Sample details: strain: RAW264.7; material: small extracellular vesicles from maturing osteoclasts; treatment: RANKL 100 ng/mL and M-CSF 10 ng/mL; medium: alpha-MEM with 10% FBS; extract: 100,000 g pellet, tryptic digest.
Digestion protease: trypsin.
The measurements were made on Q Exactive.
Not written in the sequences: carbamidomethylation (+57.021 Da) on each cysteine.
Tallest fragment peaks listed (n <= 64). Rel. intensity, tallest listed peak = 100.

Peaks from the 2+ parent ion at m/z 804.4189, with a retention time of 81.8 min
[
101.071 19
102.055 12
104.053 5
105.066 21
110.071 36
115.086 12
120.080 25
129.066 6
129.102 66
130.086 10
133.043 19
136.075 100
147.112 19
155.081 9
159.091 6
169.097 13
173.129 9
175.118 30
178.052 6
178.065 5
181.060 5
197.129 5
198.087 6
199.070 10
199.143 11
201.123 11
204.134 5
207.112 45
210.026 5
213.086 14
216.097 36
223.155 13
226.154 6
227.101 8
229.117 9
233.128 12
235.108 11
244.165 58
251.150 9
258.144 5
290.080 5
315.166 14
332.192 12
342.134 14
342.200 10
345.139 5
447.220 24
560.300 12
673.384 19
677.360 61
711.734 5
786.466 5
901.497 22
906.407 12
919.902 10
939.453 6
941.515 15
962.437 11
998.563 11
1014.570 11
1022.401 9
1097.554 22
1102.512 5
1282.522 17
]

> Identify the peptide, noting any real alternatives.
AYSGSQIDILIDQGK (prob. 99%)

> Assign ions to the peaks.
- 101.071: Q immonium
- 129.102: y1-18
- 130.086: y1-17
- 136.075: Y immonium
- 147.112: y1
- 204.134: y2
- 207.112: a2
- 235.108: b2
- 315.166: y3-17
- 332.192: y3
- 342.200: internal-IDI
- 447.220: y4
- 560.300: y5
- 673.384: y6
- 786.466: y7
- 901.497: y8
- 1014.570: y9

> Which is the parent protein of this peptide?
S-formylglutathione hydrolase (Esd, Q9R0P3), residues 210 to 224.

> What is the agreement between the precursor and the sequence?
Computed m/z 804.4174, giving +1.9 ppm error.

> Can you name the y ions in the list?
y1, y2, y3, y4, y5, y6, y7, y8 and y9.

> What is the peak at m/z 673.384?
m/z 673.384 is assigned as y6, that is, the last 6 residues (LIDQGK), charge 1+.